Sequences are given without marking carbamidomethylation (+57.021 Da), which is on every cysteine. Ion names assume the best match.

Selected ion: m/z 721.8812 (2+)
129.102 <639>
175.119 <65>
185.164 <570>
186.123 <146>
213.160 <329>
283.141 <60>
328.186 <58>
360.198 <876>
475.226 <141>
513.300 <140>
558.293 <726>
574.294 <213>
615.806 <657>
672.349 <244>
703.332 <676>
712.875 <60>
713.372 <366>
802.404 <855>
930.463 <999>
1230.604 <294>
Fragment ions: 175.119 y1 +R; 360.198 y3 +GQ; 475.226 y4 +D; 574.294 y5 +V; 703.332 y6 +E; 802.404 y7 +V; 930.463 y8 +Q; 558.293 y10 2+ +GK; 1230.604 y11 +D; 615.806 y11 2+; 672.349 y12 2+ +L; 213.160 b2 +VL; 328.186 b3 +D; 513.300 b5 +GK; 185.164 a2; 712.875 precursor-H2O 2+; 713.372 precursor-NH3 2+; 186.123 internal GK
Candidates:
* VLDGKQVEVDGQR (99%)
Modifications: none | Calculated monoisotopic mass: 1441.7525 Da | Bond coverage: 10 of 12 | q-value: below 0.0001 | Precursor neutral mass: 1441.748 Da

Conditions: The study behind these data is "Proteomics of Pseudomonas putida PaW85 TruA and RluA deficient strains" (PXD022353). The origin of the sample is Pseudomonas putida KT2440. Sample conditions: strain: PaW85 (KT2440 isogenic); material: whole cells; genotype: rluA deletion; medium: M9 glucose + casamino acids; time: mid-log phase. Enzyme: trypsin. Measured on LTQ Orbitrap XL.